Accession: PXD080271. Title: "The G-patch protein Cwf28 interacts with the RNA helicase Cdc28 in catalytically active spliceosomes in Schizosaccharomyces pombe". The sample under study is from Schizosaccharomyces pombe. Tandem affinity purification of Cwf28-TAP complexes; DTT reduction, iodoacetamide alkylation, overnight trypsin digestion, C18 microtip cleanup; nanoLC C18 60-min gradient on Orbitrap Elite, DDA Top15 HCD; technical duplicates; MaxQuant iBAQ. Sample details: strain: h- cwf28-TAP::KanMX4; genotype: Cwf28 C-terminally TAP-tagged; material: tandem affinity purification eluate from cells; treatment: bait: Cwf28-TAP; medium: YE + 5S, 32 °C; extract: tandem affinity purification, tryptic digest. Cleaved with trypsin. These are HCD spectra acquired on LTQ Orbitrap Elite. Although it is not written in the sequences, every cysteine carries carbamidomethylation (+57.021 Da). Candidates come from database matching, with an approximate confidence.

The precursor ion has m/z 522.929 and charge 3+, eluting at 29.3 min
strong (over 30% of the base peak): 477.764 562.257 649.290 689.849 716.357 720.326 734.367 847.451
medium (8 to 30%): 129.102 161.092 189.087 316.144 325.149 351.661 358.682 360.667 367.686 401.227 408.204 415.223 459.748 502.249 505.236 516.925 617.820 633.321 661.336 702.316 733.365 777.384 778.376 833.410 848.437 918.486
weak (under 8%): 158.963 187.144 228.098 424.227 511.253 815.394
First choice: KTSGSTATLASGSQDR (prob. 90%)
PTMs: none
Share of listed intensity explained: 71%
Protein: Elongator complex protein 2 (elp2, O94533)
Location: 201-216
Organism: Schizosaccharomyces pombe
Precursor neutral mass: 1565.765 Da
Order not shown by the fragments: K1-A7, S13-R16
Fragment matches: 161.09 (int TS-CO), 189.09 (int TS), 316.14 (y6-H2O++), 325.15 (y6++), 351.66 (y7-H2O++), 358.68 (b8-H2O++), 360.67 (y7++), 367.69 (b8++), 408.20 (y8-H2O++), 415.22 (b9-H2O++), 424.23 (b9++), 459.75 (b10++), 505.24 (y4), 516.93 (prec-H2O+++), 562.26 (y5), 633.32 (b7), 649.29 (y6), 702.32 (y7-H2O), 716.36 (b8-H2O), 720.33 (y7), 734.37 (b8), 815.39 (y8-H2O), 833.41 (y8), 847.45 (b9), 918.49 (b10)